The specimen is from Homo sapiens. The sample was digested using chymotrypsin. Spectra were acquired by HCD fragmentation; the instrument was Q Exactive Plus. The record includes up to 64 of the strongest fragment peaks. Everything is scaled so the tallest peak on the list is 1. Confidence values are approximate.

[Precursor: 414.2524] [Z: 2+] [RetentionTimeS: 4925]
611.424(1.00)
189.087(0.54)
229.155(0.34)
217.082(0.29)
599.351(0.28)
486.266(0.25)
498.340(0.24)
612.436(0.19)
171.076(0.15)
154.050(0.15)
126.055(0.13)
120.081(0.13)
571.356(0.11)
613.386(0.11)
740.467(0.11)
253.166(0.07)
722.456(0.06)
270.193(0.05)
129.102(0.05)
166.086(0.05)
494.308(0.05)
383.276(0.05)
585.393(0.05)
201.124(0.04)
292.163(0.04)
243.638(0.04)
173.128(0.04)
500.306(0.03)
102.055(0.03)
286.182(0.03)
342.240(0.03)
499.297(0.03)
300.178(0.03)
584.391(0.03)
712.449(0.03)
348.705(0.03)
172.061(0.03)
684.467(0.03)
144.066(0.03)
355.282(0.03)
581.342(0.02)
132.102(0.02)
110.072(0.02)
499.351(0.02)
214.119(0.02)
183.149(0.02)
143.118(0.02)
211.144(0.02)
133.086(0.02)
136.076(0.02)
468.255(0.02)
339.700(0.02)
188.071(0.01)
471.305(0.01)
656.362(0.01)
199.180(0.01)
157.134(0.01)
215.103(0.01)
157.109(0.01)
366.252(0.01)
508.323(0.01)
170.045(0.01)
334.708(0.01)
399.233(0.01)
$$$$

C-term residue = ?
L/I, leucine or isoleucine.

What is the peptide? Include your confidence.
#1 SEIRLPL (99%)

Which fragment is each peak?
132.102 y1, 229.155 y2, 342.240 y3, 498.340 y4, 611.424 y5, 740.467 y6, 217.082 b2, 486.266 b4, 243.638 b4 2+, 599.351 b5, 300.178 b5 2+, 348.705 b6 2+, 211.144 y2-H2O, 722.456 y6-H2O, 468.255 b4-H2O, 581.342 b5-H2O, 339.700 b6-H2O 2+, 189.087 a2, 571.356 a5, 270.193 int(IR), 383.276 int(IRL), 399.233 int(EIR), 102.055 imm(E)

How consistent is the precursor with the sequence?
By calculation the m/z is 414.2529, which means an error of -1.2 ppm.